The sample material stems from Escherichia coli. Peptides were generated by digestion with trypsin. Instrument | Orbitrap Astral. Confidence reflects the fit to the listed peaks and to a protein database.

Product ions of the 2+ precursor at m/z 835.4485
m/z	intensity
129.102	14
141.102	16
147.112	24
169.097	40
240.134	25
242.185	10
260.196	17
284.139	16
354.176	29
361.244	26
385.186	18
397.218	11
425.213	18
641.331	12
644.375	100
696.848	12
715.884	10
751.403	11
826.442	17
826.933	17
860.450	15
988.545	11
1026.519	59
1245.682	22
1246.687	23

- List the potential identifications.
  1. PAANAGSLKTDPWTLK [99%]

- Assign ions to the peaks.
  147.11 [y_1] | 260.20 [y_2] | 361.24 [y_3] | 644.38 [y_5] | 860.45 [y_7] | 988.55 [y_8] | 1245.68 [y_11] | 715.88 [y_13++] | 751.40 [y_14++] | 169.10 [b_2] | 240.13 [b_3] | 354.18 [b_4] | 425.21 [b_5] | 1026.52 [b_11] | 129.10 [y_1-H2O] | 242.19 [y_2-H2O] | 696.85 [b_14-H2O++] | 141.10 [a_2] | 397.22 [a_5] | 826.44 [precursor-H2O++] | 826.93 [precursor-NH3++] | 284.14 [int. PW] | 385.19 [int. PWT] | 1246.69 [y_11 iso1]

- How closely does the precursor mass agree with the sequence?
  Computed m/z 835.4490, giving -0.6 ppm error.

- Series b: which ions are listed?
  b2, b3, b4, b5 and b11.

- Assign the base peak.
  m/z 644.375 corresponds to y_5, i.e. the last 5 residues (PWTLK), charge 1+.